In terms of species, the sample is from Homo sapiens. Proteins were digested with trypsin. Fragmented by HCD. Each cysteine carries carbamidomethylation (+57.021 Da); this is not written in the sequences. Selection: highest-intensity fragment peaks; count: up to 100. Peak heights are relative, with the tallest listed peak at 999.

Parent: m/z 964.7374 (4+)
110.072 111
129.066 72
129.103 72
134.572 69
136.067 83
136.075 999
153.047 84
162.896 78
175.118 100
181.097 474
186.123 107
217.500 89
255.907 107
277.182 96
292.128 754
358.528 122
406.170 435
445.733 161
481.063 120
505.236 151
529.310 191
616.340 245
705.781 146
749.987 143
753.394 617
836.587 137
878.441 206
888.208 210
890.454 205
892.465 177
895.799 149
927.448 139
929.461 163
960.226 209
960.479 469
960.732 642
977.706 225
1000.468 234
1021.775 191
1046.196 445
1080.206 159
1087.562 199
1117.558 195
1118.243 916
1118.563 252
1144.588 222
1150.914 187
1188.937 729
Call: YQNVNTWQHRLELAMDYVSIINYLHHSPVGTR selected as M+1 [fairly high, 90%]
Modified residues: none
Chemical formula: C173H260N50O49S
Calculated monoisotopic mass: 3853.9111 Da
Matched intensity: 47%
Bond coverage: 9 of 31
Measured neutral mass: 3854.920 Da (M+1 peak)
Residues the ladder does not order: Y1-Q2, N5-D16, Y17-L24, P28-T31
Fragment assignments:
110.072,immonium H
136.075,immonium Y
175.118,y(1)
292.128,b(2)
406.170,b(3)
445.733,y(8)^2+
505.236,b(4)
529.310,y(5)
616.340,y(6)
753.394,y(7)
890.454,y(8)
960.226,p-NH3^4+
960.479,p-NH3^4+ 13C
960.732,p-NH3^4+ 13C2
1000.468,b(16)^2+
1117.558,y(28)^3+